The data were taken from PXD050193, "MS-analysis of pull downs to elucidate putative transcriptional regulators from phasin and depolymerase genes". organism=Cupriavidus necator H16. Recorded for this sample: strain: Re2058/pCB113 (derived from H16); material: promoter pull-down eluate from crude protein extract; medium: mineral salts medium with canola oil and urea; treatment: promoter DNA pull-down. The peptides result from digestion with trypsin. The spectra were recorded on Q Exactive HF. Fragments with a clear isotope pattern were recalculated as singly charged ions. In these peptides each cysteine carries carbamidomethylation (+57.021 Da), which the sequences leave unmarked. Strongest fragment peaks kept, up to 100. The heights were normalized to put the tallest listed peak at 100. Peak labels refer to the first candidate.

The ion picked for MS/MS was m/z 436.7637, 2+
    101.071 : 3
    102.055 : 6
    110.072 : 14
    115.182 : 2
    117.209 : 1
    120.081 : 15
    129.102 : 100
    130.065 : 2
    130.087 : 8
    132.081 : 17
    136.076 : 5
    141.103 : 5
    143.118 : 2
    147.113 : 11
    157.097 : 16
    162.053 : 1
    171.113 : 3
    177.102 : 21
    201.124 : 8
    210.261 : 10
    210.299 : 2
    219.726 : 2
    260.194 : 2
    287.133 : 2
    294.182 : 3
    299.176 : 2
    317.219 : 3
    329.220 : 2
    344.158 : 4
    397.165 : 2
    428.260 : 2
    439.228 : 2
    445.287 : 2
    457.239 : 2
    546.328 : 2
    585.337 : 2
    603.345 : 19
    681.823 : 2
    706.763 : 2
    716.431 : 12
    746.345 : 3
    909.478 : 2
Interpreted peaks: 101.071 is Imm-Q | 129.102 is a2 | 130.087 is y1-NH3 | 143.118 is int. LG-CO | 147.113 is y1 | 157.097 is b2 | 171.113 is int. LG | 260.194 is y2 | 287.133 is int. GTQ | 317.219 is y3 | 344.158 is int. GTQG | 546.328 is y5 | 585.337 is y6-H2O | 603.345 is y6 | 716.431 is y7
ID: GVLGTQGIK [almost certain]
PTMs: none
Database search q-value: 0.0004
Protein: Glutathione peroxidase (H16_A3102, Q0K744)
Taxon: Cupriavidus necator
Precursor neutral mass: 871.513 Da
Order not shown by the fragments: G1-V2, T5-Q6